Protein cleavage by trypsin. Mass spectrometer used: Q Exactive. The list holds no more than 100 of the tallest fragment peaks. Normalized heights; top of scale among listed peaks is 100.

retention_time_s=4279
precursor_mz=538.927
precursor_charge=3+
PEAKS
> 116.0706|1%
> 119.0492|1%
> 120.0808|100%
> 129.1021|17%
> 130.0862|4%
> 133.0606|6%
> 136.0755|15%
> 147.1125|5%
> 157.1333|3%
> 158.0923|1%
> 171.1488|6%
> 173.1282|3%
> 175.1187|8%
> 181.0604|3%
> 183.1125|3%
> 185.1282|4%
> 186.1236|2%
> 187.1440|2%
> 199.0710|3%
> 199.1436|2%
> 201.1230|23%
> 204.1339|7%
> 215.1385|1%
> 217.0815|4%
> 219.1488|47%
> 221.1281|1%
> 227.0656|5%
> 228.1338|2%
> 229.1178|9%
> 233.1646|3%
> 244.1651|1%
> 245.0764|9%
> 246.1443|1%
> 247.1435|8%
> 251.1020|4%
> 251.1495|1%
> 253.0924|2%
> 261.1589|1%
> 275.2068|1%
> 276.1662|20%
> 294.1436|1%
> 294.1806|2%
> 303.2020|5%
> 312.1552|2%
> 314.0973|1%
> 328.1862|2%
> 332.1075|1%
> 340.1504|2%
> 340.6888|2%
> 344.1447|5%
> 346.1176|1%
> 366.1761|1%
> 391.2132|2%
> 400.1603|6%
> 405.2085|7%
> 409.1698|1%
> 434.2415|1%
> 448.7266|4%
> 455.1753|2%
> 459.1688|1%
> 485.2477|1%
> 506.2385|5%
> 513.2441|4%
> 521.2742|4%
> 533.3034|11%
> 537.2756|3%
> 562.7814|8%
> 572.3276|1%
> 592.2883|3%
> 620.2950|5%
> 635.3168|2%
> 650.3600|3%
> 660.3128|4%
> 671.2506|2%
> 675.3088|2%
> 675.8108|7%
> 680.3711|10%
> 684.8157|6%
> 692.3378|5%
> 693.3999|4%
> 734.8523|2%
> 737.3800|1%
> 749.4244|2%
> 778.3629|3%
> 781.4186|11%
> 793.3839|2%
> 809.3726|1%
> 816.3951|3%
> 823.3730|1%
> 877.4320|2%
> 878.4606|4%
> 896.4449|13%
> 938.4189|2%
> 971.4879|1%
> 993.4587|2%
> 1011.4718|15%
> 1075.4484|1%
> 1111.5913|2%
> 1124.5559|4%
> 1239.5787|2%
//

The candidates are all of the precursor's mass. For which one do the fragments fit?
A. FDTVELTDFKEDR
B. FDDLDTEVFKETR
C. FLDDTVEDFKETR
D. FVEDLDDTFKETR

Selected: D, FVEDLDDTFKETR. Matched b and y ions by option: 2 for A, 8 for B, 11 for C and 18 for D.

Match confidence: firm, 99%
Peak annotations:
imm(F)	120.0808
y_1-NH3	158.0923
y_1	175.1187
internal DT-H2O	199.0710
internal VE-CO	201.1230
internal DT	217.0815
a_2	219.1488
internal ED-H2O	227.0656
internal VE	229.1178
internal ED	245.0764
b_2	247.1435
y_2	276.1662
internal DDT-H2O	314.0973
internal DDT	332.1075
y_5(2+)	340.6888
internal VED	344.1447
y_6(2+)	391.2132
y_3	405.2085
y_7(2+)	448.7266
internal DLDD	459.1688
y_8(2+)	506.2385
y_4	533.3034
y_9(2+)	562.7814
y_10(2+)	620.2950
y_11-H2O(2+)	675.8108
y_5	680.3711
y_11(2+)	684.8157
y_6	781.4186
y_7	896.4449
y_8-H2O	993.4587
y_8	1011.4718
y_9	1124.5559
y_10	1239.5787